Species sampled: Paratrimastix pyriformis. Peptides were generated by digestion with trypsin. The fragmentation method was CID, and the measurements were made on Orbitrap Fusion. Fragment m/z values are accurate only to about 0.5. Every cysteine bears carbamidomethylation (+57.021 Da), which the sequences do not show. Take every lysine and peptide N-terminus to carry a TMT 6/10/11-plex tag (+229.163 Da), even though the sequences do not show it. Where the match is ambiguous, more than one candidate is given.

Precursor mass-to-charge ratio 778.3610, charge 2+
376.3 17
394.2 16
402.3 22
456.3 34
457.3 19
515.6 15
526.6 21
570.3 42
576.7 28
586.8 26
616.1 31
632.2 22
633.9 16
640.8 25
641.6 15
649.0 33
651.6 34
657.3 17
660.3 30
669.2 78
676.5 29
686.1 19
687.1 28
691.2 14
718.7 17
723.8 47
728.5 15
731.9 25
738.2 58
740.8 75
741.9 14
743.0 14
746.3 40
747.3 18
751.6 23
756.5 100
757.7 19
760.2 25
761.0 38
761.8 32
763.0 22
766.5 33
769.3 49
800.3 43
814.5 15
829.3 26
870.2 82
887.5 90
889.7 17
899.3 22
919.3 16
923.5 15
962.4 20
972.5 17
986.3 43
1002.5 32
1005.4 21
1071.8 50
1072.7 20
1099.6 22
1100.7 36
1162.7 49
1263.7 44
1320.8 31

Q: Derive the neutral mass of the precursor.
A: It is 1554.707 Da, since (m/z − 1.00728) × 2 gives that value.

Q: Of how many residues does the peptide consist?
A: Residue count: 12.

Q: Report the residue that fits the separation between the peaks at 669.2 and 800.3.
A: The observed gap, 131.1, agrees with the residue mass of methionine (M), 131.0.

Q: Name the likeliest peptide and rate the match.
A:
1. IQVSVMDCTGCG (99%)

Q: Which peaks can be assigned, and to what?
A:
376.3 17 y4-H2O
394.2 16 y4
402.3 22 n/a
456.3 34 n/a
457.3 19 n/a
515.6 15 n/a
526.6 21 n/a
570.3 42 b3
576.7 28 n/a
586.8 26 n/a
616.1 31 n/a
632.2 22 n/a
633.9 16 n/a
640.8 25 n/a
641.6 15 n/a
649.0 33 n/a
651.6 34 n/a
657.3 17 b4
660.3 30 n/a
669.2 78 y6
676.5 29 n/a
686.1 19 n/a
687.1 28 n/a
691.2 14 n/a
718.7 17 n/a
723.8 47 n/a
728.5 15 a5
731.9 25 n/a
738.2 58 n/a
740.8 75 n/a
741.9 14 n/a
743.0 14 n/a
746.3 40 n/a
747.3 18 n/a
751.6 23 n/a
756.5 100 b5
757.7 19 n/a
760.2 25 n/a
761.0 38 n/a
761.8 32 n/a
763.0 22 n/a
766.5 33 n/a
769.3 49 p-H2O++
800.3 43 y7
814.5 15 n/a
829.3 26 n/a
870.2 82 n/a
887.5 90 b6
889.7 17 n/a
899.3 22 y8
919.3 16 n/a
923.5 15 n/a
962.4 20 n/a
972.5 17 n/a
986.3 43 y9
1002.5 32 b7
1005.4 21 n/a
1071.8 50 n/a
1072.7 20 n/a
1099.6 22 n/a
1100.7 36 n/a
1162.7 49 b8
1263.7 44 b9
1320.8 31 b10

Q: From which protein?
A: pyruvate dehydrogenase (NADP(+)) (B0F472), residues 743 to 754; the same sequence is also encoded elsewhere (other genes: 1).

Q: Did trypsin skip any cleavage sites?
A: None.

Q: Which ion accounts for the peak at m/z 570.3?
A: m/z 570.3 corresponds to b3, i.e. the first 3 residues (IQV), charge 1+.

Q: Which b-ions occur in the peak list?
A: b3, b4, b5, b6, b7, b8, b9 and b10.